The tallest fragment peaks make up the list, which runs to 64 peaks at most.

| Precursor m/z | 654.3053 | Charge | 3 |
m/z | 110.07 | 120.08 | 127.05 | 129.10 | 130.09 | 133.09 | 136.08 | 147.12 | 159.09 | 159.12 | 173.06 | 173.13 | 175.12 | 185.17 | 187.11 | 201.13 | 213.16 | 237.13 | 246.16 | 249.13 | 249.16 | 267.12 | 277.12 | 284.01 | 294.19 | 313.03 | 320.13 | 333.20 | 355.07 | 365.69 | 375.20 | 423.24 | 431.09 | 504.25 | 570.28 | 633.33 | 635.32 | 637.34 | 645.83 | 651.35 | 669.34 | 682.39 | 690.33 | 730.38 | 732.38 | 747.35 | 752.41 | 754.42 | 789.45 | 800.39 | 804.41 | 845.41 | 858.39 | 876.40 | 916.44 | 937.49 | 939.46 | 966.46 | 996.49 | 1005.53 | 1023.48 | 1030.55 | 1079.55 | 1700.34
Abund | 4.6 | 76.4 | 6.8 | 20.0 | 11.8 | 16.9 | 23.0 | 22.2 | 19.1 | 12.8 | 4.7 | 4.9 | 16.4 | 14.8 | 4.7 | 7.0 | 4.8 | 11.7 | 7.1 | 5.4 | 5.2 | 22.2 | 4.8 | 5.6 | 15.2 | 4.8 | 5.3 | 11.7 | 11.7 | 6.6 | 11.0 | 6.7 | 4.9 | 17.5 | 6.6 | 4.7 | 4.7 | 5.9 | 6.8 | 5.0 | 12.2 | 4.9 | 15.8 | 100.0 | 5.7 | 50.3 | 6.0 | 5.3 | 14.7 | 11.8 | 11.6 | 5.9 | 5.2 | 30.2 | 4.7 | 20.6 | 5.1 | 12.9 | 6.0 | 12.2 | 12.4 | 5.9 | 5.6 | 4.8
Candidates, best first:
1. SDHLTVVNAFEGWEEAR via the M+1 peak | 0.90
Modified residues: none
Share of listed intensity explained: 36%
Backbone bonds with an ion: 9 of 16
Protein's organism: Homo sapiens
Order taken from the database: S1-V7, N8-A9
Ion assignments: y1 +R at 175.12, y2 +A at 246.16, y3 +E at 375.20, y4 +E at 504.25, y5 +W at 690.33, y6 +G at 747.35, y7 +E at 876.40, y8 +F at 1023.48, b7 at 752.41, b9 +NA at 937.49, y7-H2O at 858.39, b6-H2O at 635.32, Imm-H at 110.07, Imm-F at 120.08, Imm-W at 159.09

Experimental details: The biological material was derived from Homo sapiens. The digesting enzyme was trypsin. Fragmentation = HCD.